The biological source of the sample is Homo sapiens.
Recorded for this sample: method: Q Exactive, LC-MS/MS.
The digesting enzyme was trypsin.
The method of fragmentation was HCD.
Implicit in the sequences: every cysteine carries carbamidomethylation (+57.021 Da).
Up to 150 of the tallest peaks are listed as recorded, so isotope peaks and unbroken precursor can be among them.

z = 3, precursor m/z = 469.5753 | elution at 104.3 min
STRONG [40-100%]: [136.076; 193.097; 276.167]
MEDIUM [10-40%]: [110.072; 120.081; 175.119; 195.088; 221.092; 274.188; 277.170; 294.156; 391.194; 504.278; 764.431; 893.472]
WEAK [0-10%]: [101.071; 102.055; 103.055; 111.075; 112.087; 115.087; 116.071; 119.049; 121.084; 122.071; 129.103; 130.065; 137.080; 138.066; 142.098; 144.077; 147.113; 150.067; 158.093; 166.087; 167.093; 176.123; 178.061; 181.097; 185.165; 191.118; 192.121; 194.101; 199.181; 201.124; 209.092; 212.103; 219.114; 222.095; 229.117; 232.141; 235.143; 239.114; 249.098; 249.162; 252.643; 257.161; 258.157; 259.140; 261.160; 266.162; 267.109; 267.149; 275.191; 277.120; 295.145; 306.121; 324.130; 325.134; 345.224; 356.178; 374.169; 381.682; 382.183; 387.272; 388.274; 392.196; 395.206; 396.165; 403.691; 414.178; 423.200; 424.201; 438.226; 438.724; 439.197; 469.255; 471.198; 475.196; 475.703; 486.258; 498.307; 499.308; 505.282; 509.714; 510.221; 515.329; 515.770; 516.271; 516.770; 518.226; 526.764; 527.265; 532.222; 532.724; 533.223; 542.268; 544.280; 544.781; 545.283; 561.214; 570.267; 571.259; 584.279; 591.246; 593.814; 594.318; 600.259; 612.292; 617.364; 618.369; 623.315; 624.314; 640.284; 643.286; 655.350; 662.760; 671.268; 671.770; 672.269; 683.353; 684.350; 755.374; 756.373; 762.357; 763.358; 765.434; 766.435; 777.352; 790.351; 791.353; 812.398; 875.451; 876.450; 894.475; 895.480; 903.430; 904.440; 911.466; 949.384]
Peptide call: GYVGHEFILDTR
Match confidence: 99%
Elemental formula: C64H95N17O19
Calculated monoisotopic mass: 1405.6990 Da
Bonds covered: 10 of 11
From protein: Glycine dehydrogenase (decarboxylating), mitochondrial (GLDC, P23378)
Protein positions: 857-868
Observed mass: 1405.704 Da
Residues the ladder does not order: G1-Y2
What each peak is:
- y1+, 175.119
- y2+, 276.167
- y3+, 391.194
- y4+, 504.278
- y4++, 252.643
- y5+, 617.364
- y6+, 764.431
- y7+, 893.472
- y8++, 515.770
- y9++, 544.280
- y10++, 593.814
- b2+, 221.092
- b6+, 643.286
- b7+, 790.351
- b8+, 903.430
- y1-NH3+, 158.093
- y2-H2O+, 258.157
- y2-NH3+, 259.140
- y3-NH3+, 374.169
- a2+, 193.097
- a7+, 762.357
- internal GH-CO, 167.093
- internal GH, 195.088
- internal LD-CO, 201.124
- internal LD, 229.117
- internal HE-CO, 239.114
- internal HE-H2O, 249.098
- internal FI, 261.160
- internal HE, 267.109
- internal EF, 277.120
- internal VGH, 294.156
- internal GHE-H2O, 306.121
- internal GHE, 324.130
- internal HEF-H2O, 396.165
- internal HEF, 414.178
- internal VGHE, 423.200
- internal GHEF, 471.198
- internal HEFI, 527.265
- E immonium, 102.055
- H immonium, 110.072
- R-NH3 immonium, 112.087
- F immonium, 120.081
- Y immonium, 136.076
- H immonium 13C, 111.075
- F immonium 13C, 121.084
- Y immonium 13C, 137.080
- y1+ 13C, 176.123
- a2+ 13C, 194.101
- b2+ 13C, 222.095
- y2+ 13C, 277.170
- internal GHE 13C, 325.134
- y3+ 13C, 392.196
- internal VGHE 13C, 424.201
- y4+ 13C, 505.282
- y8++ 13C, 516.271
- y8++ 13C2, 516.770
- y9++ 13C, 544.781
- y9++ 13C2, 545.283
- y10++ 13C, 594.318
- y5+ 13C, 618.369
- a7+ 13C, 763.358
- y6+ 13C, 765.434
- y6+ 13C2, 766.435
- b7+ 13C, 791.353
- y7+ 13C, 894.475
- y7+ 13C2, 895.480
- b8+ 13C, 904.440